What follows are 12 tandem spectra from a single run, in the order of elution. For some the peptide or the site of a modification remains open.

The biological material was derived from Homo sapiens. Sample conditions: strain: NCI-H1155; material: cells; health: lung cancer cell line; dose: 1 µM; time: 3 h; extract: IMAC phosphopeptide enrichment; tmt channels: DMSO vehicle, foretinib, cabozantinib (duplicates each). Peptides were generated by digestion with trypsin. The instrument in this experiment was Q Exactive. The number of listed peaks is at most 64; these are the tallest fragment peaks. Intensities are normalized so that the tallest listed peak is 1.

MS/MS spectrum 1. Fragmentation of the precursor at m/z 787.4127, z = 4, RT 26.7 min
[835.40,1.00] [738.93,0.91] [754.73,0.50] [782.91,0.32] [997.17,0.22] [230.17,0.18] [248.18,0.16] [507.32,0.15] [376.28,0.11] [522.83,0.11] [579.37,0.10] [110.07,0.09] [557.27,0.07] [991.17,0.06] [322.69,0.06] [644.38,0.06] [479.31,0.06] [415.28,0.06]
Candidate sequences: {"[TMT6plex]-LK[TMT6plex]EQSIFGDHRDEEEETHMK[TMT6plex] via the M+1 peak": 0.90}
Intensity explained: 78% | Bond coverage: 8 of 19
Matched peaks: y1 at 376.28, y2 at 507.32, y3 at 644.38, y3^2 at 322.69, y11^2 at 835.40, y11^3 at 557.27, b3^2 at 415.28, b4^2 at 479.31, b5^2 at 522.83, b6^2 at 579.37, b9^2 at 738.93, parent-NH3^4 at 782.91, immonium H at 110.07, tag ion at 230.17

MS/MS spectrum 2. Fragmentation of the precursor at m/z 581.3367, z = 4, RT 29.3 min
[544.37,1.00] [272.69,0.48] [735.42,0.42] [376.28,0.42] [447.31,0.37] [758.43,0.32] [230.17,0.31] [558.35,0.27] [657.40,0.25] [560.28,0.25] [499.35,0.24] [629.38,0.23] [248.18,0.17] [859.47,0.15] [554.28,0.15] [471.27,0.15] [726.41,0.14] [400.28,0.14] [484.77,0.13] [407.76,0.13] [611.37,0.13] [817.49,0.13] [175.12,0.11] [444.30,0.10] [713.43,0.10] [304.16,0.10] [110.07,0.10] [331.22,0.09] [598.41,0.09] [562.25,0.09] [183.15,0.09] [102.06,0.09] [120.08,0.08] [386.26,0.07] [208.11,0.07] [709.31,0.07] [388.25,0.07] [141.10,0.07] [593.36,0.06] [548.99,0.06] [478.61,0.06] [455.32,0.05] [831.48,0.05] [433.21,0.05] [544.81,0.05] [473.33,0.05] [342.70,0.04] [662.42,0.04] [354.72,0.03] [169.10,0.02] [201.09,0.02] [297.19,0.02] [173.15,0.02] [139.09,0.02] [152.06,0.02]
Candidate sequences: {"[TMT6plex]-TLNAETPK[TMT6plex]SS[Phospho]PLPAK[TMT6plex] via the M+1 peak": 0.85, "[TMT6plex]-TLNAETPK[TMT6plex]S[Phospho]SPLPAK[TMT6plex] via the M+1 peak": 0.15}
Localization is not certain.
Intensity explained: 60% | Bond coverage: 10 of 14
Matched peaks (best match): y1 at 376.28, y2 at 447.31, y3 at 544.37, y3^2 at 272.69, b1 at 331.22, b2 at 444.30, b3 at 558.35, b4 at 629.38, b5 at 758.43, b6 at 859.47, b8^2 at 657.40, b4-H2O at 611.37, b10-H3PO4^2 at 735.42, a6 at 831.48, internal PA-CO at 141.10, internal PA at 169.10, internal AE at 201.09, internal PK[TMT6plex] at 455.32, immonium E at 102.06, tag ion at 230.17

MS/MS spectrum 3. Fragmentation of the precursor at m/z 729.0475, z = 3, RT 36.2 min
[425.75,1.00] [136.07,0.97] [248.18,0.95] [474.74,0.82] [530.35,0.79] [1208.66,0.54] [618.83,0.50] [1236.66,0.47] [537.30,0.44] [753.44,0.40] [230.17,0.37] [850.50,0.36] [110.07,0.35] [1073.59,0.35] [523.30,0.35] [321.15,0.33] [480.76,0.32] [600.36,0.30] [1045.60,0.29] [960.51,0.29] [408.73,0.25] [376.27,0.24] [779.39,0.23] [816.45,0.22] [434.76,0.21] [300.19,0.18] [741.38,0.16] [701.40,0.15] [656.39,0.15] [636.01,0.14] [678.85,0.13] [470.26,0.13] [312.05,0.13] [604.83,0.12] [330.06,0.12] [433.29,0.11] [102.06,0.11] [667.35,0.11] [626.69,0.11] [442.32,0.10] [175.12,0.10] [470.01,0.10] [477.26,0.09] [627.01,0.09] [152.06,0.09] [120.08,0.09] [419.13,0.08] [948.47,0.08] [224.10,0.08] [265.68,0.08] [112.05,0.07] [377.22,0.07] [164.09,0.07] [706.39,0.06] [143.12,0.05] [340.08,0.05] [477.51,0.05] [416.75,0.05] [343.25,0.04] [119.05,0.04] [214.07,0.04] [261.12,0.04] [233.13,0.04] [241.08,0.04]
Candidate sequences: {"[TMT6plex]-RAMLDSGIYPPGS[Phospho]PGK[TMT6plex] via the M+1 peak": 0.99}
Intensity explained: 58% | Bond coverage: 8 of 15
Matched peaks: y1 at 376.27, y2 at 433.29, y3 at 530.35, y3^2 at 265.68, y7 at 948.47, y7^2 at 474.74, b5 at 816.45, b5^2 at 408.73, b7 at 960.51, b7^2 at 480.76, b8 at 1073.59, b8^2 at 537.30, b9 at 1236.66, b9^2 at 618.83, b10^2 at 667.35, y4-H3PO4^2 at 300.19, y5-H3PO4 at 656.39, y6-H3PO4 at 753.44, y6-H3PO4^2 at 377.22, y7-H3PO4 at 850.50, y7-H3PO4^2 at 425.75, a8 at 1045.60, a9 at 1208.66, internal YP-CO at 233.13, internal YP at 261.12, internal PPGS[Phospho] at 419.13, tag ion at 230.17

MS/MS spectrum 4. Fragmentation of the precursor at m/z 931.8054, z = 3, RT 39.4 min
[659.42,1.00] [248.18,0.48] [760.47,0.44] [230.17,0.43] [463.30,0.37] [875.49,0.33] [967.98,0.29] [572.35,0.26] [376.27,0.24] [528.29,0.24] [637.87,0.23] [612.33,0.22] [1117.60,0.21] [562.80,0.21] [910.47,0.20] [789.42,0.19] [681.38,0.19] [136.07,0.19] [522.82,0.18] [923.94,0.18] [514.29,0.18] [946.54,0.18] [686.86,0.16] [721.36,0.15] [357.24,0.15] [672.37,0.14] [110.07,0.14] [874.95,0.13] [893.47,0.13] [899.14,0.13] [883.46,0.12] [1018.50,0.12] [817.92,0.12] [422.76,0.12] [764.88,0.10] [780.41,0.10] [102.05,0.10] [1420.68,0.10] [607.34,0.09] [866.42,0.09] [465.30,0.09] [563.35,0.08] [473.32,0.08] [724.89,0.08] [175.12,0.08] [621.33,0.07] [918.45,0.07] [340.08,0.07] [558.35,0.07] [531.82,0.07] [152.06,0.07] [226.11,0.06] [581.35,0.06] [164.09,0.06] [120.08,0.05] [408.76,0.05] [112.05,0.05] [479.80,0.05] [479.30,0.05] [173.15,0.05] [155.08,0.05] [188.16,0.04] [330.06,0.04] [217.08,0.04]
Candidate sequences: {"[TMT6plex]-K[TMT6plex]GS[Phospho]MISVMSSEGNADTPVSK[TMT6plex] via the M+1 peak": 0.99}
Intensity explained: 68% | Bond coverage: 10 of 19
Matched peaks: y1 at 376.27, y2 at 463.30, y4 at 659.42, y5 at 760.47, y6 at 875.49, y7 at 946.54, y9 at 1117.60, b5^2 at 528.29, b7^2 at 621.33, b8^2 at 686.86, b13^2 at 923.94, b3-H3PO4^2 at 357.24, b4-H3PO4^2 at 422.76, b5-H3PO4^2 at 479.30, b6-H3PO4^2 at 522.82, b6-H2O^2 at 562.80, b7-H3PO4^2 at 572.35, b7-H2O^2 at 612.33, b8-H3PO4^2 at 637.87, b9-H3PO4^2 at 681.38, b9-H2O^2 at 721.36, b10-H3PO4^2 at 724.89, b10-H2O^2 at 764.88, b11-H3PO4^2 at 789.42, b13-H3PO4^2 at 874.95, b14-H3PO4^2 at 910.47, b15-H3PO4^2 at 967.98, b16-H3PO4^2 at 1018.50, internal SE at 217.08, immonium E at 102.05, tag ion at 230.17, b5-H3PO4^2 13C at 479.80

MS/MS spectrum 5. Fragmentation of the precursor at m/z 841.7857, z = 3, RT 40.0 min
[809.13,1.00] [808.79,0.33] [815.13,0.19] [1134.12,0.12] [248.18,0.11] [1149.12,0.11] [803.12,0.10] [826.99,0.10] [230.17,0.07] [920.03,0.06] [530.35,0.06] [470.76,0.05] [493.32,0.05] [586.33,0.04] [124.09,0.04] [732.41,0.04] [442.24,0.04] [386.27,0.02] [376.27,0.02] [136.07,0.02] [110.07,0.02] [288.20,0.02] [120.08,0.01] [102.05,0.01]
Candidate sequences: {"[TMT6plex]-RMS[Phospho]GEPIQTVESIRVPGK[TMT6plex] via the M+1 peak": 0.90}
Intensity explained: 67% | Bond coverage: 6 of 17
Matched peaks: y1 at 376.27, y3 at 530.35, y7^2 at 493.32, y13^2 at 826.99, y15^2 at 920.03, b1 at 386.27, b3-H3PO4 at 586.33, parent-H3PO4^3 at 808.79, immonium E at 102.05, tag ion at 230.17, parent-H3PO4^3 13C at 809.13

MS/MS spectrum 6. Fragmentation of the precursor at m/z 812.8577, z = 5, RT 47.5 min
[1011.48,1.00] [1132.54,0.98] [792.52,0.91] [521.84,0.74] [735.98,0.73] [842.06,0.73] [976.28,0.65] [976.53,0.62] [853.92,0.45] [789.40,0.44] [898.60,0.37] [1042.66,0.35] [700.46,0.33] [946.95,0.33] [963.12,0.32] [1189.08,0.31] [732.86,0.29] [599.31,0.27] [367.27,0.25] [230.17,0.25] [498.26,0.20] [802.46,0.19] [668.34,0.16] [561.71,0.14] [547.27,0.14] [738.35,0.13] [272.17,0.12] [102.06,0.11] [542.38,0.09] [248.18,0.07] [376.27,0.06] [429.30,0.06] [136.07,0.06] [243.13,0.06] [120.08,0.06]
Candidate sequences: {"[TMT6plex]-AMDEMNGK[TMT6plex]EIEGEEIEIVLAK[TMT6plex]PPDK[TMT6plex]K[TMT6plex] via the M+1 peak": 0.99}
Intensity explained: 80% | Bond coverage: 16 of 25
Matched peaks: y1 at 376.27, y2^2 at 367.27, y5 at 1042.66, y5^2 at 521.84, y6^2 at 700.46, y7^2 at 735.98, y8^2 at 792.52, y9^2 at 842.06, y9^3 at 561.71, y10^2 at 898.60, y11^2 at 963.12, b3 at 547.27, b8^2 at 668.34, b9^2 at 732.86, b10^2 at 789.40, b11^2 at 853.92, b13^2 at 946.95, b14^2 at 1011.48, b16^2 at 1132.54, b17^2 at 1189.08, internal EI at 243.13, internal AK[TMT6plex] at 429.30, internal LAK[TMT6plex] at 542.38, immonium E at 102.06, tag ion at 230.17

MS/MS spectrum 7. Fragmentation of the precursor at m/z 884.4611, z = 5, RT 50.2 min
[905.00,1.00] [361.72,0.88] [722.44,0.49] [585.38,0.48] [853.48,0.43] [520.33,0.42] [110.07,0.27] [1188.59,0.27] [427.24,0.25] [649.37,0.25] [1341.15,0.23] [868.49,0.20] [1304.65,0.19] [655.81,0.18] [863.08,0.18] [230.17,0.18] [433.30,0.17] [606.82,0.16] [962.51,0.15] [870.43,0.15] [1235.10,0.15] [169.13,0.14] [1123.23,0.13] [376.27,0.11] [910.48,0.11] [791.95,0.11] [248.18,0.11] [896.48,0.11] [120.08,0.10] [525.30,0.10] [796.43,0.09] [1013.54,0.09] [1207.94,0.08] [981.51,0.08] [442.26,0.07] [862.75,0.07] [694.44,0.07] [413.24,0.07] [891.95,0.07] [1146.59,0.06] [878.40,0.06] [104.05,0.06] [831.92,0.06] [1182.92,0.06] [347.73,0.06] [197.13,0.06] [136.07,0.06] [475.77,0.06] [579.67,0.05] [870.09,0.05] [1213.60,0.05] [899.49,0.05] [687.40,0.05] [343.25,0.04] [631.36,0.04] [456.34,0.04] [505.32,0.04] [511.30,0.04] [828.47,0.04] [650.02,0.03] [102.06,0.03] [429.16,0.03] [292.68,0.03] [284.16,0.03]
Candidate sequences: {"[TMT6plex]-ILEHMPVSNQK[TMT6plex]PDTDEAEDPEK[TMT6plex]MLANFESGK[TMT6plex] via the M+2 peak": 0.99}
Intensity explained: 82% | Bond coverage: 19 of 30
Matched peaks: y1 at 376.27, y2 at 433.30, y3 at 520.33, y4 at 649.37, y5 at 796.43, y6 at 910.48, y7 at 981.51, y10^2 at 791.95, y12^2 at 905.00, y13^2 at 962.51, y18^2 at 1235.10, y20^2 at 1341.15, y24^3 at 1123.23, y26^3 at 1188.59, b1 at 343.25, b2 at 456.34, b3 at 585.38, b4 at 722.44, b4^2 at 361.72, b5 at 853.48, b5^2 at 427.24, b6^2 at 475.77, b7^2 at 525.30, b11^2 at 868.49, b13^3 at 650.02, b19^2 at 1304.65, b19^3 at 870.09, y4-H2O at 631.36, y12-NH3^2 at 896.48, a4 at 694.44, internal PV-CO at 169.13, internal PV at 197.13, internal PVS at 284.16, internal PDTD at 429.16, internal SNQK[TMT6plex] at 687.40, immonium E at 102.06, immonium M at 104.05, immonium H at 110.07, immonium F at 120.08, tag ion at 230.17, b19^3 13C at 870.43

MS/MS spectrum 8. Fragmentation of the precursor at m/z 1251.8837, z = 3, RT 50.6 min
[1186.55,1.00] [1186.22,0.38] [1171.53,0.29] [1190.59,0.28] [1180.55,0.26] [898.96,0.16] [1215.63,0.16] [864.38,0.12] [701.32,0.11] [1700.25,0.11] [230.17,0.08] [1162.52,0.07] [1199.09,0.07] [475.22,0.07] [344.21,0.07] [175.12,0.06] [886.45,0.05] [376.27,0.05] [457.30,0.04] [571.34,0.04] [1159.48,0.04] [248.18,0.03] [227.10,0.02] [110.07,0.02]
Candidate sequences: {"[TMT6plex]-NLNNSNLFS[Phospho]PVNRDSENLAS[Phospho]PSEYPENGER via the M+1 peak": 0.55, "[TMT6plex]-NLNNSNLFS[Phospho]PVNRDSENLASPS[Phospho]EYPENGER via the M+1 peak": 0.30, "[TMT6plex]-NLNNSNLFS[Phospho]PVNRDS[Phospho]ENLASPSEYPENGER via the M+1 peak": 0.05}
Localization is not certain.
Matched peaks (best match): y1 at 175.12, y4 at 475.22, y6 at 701.32, y7 at 864.38, b1 at 344.21, b2 at 457.30, b3 at 571.34, b6 at 886.45, y21-H3PO4^2 at 1171.53, b9-H3PO4 at 1215.63, b14-H3PO4^2 at 898.96, tag ion at 230.17

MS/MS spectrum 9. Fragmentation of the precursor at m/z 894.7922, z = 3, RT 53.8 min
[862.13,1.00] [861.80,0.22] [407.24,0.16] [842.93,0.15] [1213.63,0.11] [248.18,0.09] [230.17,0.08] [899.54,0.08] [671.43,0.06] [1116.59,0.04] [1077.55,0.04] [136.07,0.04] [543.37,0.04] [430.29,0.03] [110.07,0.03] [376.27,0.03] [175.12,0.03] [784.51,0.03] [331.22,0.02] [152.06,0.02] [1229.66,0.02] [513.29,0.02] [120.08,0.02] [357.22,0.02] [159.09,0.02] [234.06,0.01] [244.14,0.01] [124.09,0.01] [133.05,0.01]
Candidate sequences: {"[TMT6plex]-TVLQIDC[Carbamidomethyl]GLQLANDSVNRLS[Phospho]R via the M+1 peak": 0.90, "[TMT6plex]-TVLQIDC[Carbamidomethyl]GLQLANDS[Phospho]VNRLSR via the M+1 peak": 0.05}
Localization is not certain.
Intensity explained: 83% | Bond coverage: 9 of 20
Matched peaks (best match): y1 at 175.12, b1 at 331.22, b2 at 430.29, b3 at 543.37, b4 at 671.43, b5 at 784.51, b6 at 899.54, b8 at 1116.59, b9 at 1229.66, y2-H3PO4 at 244.14, y3-H3PO4 at 357.22, y7-H3PO4^2 at 407.24, y15-H3PO4^2 at 842.93, y19-H3PO4^2 at 1077.55, parent-H3PO4^3 at 861.80, tag ion at 230.17, parent-H3PO4^3 13C at 862.13

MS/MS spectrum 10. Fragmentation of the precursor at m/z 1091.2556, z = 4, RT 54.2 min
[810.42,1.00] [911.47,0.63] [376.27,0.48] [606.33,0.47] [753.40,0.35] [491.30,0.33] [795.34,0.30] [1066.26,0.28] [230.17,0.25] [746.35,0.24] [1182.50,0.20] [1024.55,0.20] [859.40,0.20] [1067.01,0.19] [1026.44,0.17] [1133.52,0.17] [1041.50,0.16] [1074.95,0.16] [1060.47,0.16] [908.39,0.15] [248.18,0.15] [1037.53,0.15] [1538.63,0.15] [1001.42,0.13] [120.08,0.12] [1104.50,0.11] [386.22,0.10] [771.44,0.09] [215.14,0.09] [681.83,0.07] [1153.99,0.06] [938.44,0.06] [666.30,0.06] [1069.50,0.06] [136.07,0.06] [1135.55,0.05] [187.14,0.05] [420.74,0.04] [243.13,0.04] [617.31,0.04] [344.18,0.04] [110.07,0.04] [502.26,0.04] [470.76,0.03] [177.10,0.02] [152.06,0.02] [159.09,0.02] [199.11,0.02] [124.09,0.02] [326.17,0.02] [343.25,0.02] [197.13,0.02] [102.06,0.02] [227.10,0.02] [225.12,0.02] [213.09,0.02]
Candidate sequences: {"[TMT6plex]-RRNDS[Phospho]YTEEEPEWFSAGPTSQSETIELTGFDDK[TMT6plex] via the M+2 peak": 0.95}
Intensity explained: 81% | Bond coverage: 16 of 32
Matched peaks: y1 at 376.27, y2 at 491.30, y3 at 606.33, y4 at 753.40, y5 at 810.42, y6 at 911.47, y7 at 1024.55, b4 at 771.44, b4^2 at 386.22, b5 at 938.44, b8^2 at 666.30, b10^2 at 795.34, b12^2 at 908.39, b13^2 at 1001.42, b14^2 at 1074.95, b16^2 at 1153.99, b17^2 at 1182.50, b5-H3PO4^2 at 420.74, b6-H3PO4^2 at 502.26, b8-H3PO4^2 at 617.31, b9-H3PO4^2 at 681.83, b10-H3PO4^2 at 746.35, b12-H3PO4^2 at 859.40, b15-H3PO4^2 at 1069.50, b17-H3PO4^2 at 1133.52, parent-H3PO4^4 at 1066.26, internal TI-CO at 187.14, internal TI-H2O at 197.13, internal PT at 199.11, internal TI at 215.14, internal IE-H2O at 225.12, internal EP at 227.10, internal IE at 243.13, internal ETI-H2O at 326.17, internal ETI at 344.18, immonium E at 102.06, immonium F at 120.08, immonium W at 159.09, tag ion at 230.17

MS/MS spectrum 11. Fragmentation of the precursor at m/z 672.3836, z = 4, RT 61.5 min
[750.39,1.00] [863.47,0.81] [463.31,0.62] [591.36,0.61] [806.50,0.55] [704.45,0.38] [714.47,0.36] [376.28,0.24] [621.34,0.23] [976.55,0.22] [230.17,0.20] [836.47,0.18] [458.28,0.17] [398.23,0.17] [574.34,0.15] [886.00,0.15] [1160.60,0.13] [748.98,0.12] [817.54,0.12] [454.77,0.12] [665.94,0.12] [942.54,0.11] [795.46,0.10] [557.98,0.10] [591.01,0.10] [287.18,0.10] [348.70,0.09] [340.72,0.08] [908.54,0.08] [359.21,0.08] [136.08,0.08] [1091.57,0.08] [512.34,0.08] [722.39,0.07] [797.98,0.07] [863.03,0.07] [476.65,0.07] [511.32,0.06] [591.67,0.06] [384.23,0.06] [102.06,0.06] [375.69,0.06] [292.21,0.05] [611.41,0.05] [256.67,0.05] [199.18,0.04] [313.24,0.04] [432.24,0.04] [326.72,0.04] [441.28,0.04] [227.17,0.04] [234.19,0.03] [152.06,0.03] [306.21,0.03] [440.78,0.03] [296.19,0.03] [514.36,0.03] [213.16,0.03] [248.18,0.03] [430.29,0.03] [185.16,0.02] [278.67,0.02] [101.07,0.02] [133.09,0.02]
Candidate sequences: {"[TMT6plex]-EVYELLDS[Phospho]PGK[TMT6plex]VLLQSK[TMT6plex] via the M+1 peak": 0.99}
Intensity explained: 82% | Bond coverage: 14 of 16
Matched peaks: y1 at 376.28, y2 at 463.31, y3 at 591.36, y3^2 at 296.19, y4 at 704.45, y5 at 817.54, y8^2 at 665.94, y9^2 at 714.47, y9^3 at 476.65, b1 at 359.21, b2 at 458.28, b3 at 621.34, b4 at 750.39, b5 at 863.47, b6 at 976.55, b7 at 1091.57, y3-NH3 at 574.34, y3-H2O^2 at 287.18, y10-H3PO4^2 at 748.98, y11-H3PO4^2 at 806.50, y12-H3PO4^2 at 863.03, b8-H3PO4 at 1160.60, b11-H3PO4^2 at 836.47, b12-H3PO4^2 at 886.00, b13-H3PO4^2 at 942.54, a2 at 430.29, a4 at 722.39, internal VL-CO at 185.16, internal LL-CO at 199.18, internal VL at 213.16, internal LL at 227.17, internal PGK[TMT6plex] at 512.34, internal GK[TMT6plex]V at 514.36, internal PGK[TMT6plex]V at 611.41, immonium Q at 101.07, immonium E at 102.06, immonium Y at 136.08, tag ion at 230.17

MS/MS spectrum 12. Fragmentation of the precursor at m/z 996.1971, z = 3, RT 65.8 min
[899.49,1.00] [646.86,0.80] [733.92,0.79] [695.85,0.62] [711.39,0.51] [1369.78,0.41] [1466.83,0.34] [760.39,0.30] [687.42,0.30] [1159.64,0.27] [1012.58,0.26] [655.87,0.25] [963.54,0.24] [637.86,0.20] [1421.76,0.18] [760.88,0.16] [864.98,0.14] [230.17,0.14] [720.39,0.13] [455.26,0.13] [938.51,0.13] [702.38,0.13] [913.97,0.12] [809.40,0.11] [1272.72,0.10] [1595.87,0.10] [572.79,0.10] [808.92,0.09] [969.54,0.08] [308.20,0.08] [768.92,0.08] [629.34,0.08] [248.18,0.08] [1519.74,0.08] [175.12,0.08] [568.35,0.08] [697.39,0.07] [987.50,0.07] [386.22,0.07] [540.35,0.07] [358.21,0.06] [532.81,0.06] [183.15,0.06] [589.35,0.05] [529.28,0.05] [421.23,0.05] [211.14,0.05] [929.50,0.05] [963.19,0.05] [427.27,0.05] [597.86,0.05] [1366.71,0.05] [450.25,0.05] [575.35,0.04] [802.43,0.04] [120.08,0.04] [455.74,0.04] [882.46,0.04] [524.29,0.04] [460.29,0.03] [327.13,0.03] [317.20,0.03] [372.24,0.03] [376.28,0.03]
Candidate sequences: {"[TMT6plex]-SS[Phospho]K[TMT6plex]SFSLDEPPLFIPDNIATIR via the M+1 peak": 0.75, "[TMT6plex]-S[Phospho]SK[TMT6plex]SFSLDEPPLFIPDNIATIR via the M+1 peak": 0.25}
Localization is not certain.
Matched peaks (best match): y1 at 175.12, y4 at 460.29, y6 at 687.42, y7 at 802.43, y8 at 899.49, y8^2 at 450.25, y9 at 1012.58, y10 at 1159.64, y11 at 1272.72, y12 at 1369.78, y13 at 1466.83, y13^2 at 733.92, y14 at 1595.87, b1 at 317.20, b3^2 at 421.23, b8^2 at 695.85, b9 at 1519.74, b12^2 at 913.97, b13^2 at 987.50, y8-NH3 at 882.46, b2-H3PO4 at 386.22, b3-H3PO4^2 at 372.24, b4-H2O^2 at 455.74, b5-H2O^2 at 529.28, b6-H3PO4^2 at 532.81, b6-H2O^2 at 572.79, b7-H3PO4^2 at 589.35, b7-H2O^2 at 629.34, b8-H3PO4^2 at 646.86, b9-H3PO4 at 1421.76, b9-H3PO4^2 at 711.39, b12-H3PO4^2 at 864.98, b13-H3PO4^2 at 938.51, internal PL-CO at 183.15, internal PL at 211.14, internal PPL at 308.20, internal PDN at 327.13, internal PLF at 358.21, internal PPLF at 455.26, internal PPLFI at 568.35, immonium F at 120.08, tag ion at 230.17